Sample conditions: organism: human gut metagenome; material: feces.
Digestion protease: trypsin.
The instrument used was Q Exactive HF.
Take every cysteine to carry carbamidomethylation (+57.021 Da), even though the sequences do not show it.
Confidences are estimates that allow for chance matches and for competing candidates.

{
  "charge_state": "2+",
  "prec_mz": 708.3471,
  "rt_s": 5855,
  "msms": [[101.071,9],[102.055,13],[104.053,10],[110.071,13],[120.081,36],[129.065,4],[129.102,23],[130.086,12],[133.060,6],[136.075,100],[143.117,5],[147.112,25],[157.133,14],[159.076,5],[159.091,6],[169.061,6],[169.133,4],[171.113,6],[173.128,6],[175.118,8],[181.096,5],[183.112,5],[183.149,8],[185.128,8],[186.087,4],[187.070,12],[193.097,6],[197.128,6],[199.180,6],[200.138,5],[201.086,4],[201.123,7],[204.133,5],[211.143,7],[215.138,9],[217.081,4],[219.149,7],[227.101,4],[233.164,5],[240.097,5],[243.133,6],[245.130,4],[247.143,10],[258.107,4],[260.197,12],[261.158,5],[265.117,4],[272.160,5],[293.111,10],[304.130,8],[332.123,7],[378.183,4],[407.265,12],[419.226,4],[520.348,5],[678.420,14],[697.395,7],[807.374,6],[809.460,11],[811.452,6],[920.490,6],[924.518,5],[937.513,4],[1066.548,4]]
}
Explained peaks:
m/z 101.071: immonium Q
m/z 102.055: a1+
m/z 104.053: immonium M
m/z 120.081: immonium F
m/z 129.102: y1-H2O+
m/z 130.086: y1-NH3+
m/z 136.075: immonium Y
m/z 147.112: y1+
m/z 157.133: AL-CO internal
m/z 159.076: a2+
m/z 169.061: b2-H2O+
m/z 185.128: AL internal
m/z 187.070: b2+
m/z 233.164: LF-CO internal
m/z 240.097: EQ-H2O internal
m/z 258.107: EQ internal
m/z 260.197: y2+
m/z 261.158: LF internal
m/z 265.117: YE-CO internal
m/z 272.160: SAL internal
m/z 293.111: YE internal
m/z 332.123: b3-H2O+
m/z 407.265: y3+
m/z 419.226: SALF internal
m/z 520.348: y4+
m/z 678.420: y6+
m/z 809.460: y7+
m/z 920.490: y8-NH3+
m/z 937.513: y8+
m/z 1066.548: y9+
Proposed peptide: EGYEQMSALFLK
Confidence in the match: 99%
PTMs: none
Theoretical neutral mass: 1414.6803 Da
Backbone bonds with an ion: 9 of 11
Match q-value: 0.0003
Precursor neutral mass: 1414.680 Da
Order taken from the database: E1-G2, S7-A8